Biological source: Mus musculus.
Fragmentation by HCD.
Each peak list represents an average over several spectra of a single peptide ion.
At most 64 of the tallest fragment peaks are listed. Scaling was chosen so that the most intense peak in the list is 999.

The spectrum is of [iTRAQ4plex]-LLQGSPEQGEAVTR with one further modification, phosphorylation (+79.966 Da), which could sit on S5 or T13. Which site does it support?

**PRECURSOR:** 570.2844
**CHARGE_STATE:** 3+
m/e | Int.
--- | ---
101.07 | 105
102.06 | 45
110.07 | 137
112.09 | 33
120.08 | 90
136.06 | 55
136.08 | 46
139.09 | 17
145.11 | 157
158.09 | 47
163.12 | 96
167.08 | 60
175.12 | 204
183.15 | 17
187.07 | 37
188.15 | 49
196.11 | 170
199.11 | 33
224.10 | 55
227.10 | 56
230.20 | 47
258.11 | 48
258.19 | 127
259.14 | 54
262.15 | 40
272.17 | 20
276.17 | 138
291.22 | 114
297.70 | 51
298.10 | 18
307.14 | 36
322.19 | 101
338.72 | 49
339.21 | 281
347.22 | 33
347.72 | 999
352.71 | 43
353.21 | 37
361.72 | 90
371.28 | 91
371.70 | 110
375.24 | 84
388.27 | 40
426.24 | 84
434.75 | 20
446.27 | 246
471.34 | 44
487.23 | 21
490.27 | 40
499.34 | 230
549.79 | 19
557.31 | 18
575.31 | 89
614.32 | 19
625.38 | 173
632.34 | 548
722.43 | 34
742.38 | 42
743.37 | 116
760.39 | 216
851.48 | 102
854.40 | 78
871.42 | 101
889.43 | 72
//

With the modification on S5 there is a fit to y4 at 446.27, y6 at 632.34 and y7 at 760.39; with it on T13 there is not. The modification is located at S5, i.e. [iTRAQ4plex]-LLQGS[Phospho]PEQGEAVTR.

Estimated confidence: 99%
Ion assignments:
ion	m/z
immonium Q	101.07
immonium E	102.06
immonium R-NH3	112.09
cleaved tag	145.11
y1-NH3	158.09
y1	175.12
int(GE)	187.07
int(PE-CO)	199.11
int(PE)	227.10
a1	230.20
int(EQ)	258.11
b1	258.19
y2-NH3	259.14
y2	276.17
b2	371.28
y7-H2O^2	371.70
y3	375.24
y4	446.27
a3	471.34
b3	499.34
y5-H2O	557.31
y5	575.31
y6-H2O	614.32
b5-H3PO4	625.38
y6	632.34
b6-H3PO4	722.43
y7-H2O	742.38
y7-NH3	743.37
y7	760.39
b7-H3PO4	851.48
y8-H2O	871.42
y8	889.43